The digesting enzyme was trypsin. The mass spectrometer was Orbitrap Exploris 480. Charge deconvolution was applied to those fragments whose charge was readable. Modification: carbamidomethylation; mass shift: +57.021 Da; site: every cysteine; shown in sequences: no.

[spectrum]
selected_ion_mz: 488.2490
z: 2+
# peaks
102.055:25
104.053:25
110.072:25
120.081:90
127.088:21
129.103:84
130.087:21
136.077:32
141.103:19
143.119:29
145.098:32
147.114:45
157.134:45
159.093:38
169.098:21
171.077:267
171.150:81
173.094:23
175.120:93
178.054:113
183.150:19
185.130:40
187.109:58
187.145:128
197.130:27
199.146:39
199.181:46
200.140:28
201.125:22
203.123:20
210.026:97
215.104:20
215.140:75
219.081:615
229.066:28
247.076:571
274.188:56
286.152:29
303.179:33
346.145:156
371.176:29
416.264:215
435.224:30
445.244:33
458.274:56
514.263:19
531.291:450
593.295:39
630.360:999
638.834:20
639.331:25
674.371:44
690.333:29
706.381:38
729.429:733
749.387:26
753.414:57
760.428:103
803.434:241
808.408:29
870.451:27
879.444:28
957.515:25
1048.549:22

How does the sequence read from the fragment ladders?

The uncharged mass of the precursor at m/z 488.2490 (2+) is 974.483 Da.

From a start of water plus a proton (19.018), the y ions read from the C-terminal end:
y1 175.120: +156.102 = R
y2 303.179: +128.059 = Q
y3 416.264: +113.085 = L/I
y4 531.291: +115.027 = D
y5 630.360: +99.069 = V
y6 729.429: +99.069 = V
Delta (MH+ - last y): 246.06 = perhaps D + M (order unknown)

b series, N-terminal end first, starting from the mass of a proton (1.007):
b2 247.076: +246.069 = perhaps D + M (order unknown)
b3 346.145: +99.069 = V

Result: (246.069 Da)VVDLQR, incomplete where a mass is shown. L = Leu or Ile.

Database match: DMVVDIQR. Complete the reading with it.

DM weighs 246.067, for the gap of 246.069.
Whole peptide: calculated 974.486 Da, measured 974.483.

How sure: high, 99%
Peak identities:
m/z 104.053: Imm-M
m/z 171.150: int. VV-CO
m/z 175.120: y1
m/z 187.109: int. VD-CO
m/z 199.146: int. VV
m/z 215.104: int. VD
m/z 219.081: a2
m/z 229.066: b2-H2O
m/z 247.076: b2
m/z 286.152: y2-NH3
m/z 303.179: y2
m/z 346.145: b3
m/z 416.264: y3
m/z 514.263: y4-NH3
m/z 531.291: y4
m/z 630.360: y5
m/z 729.429: y6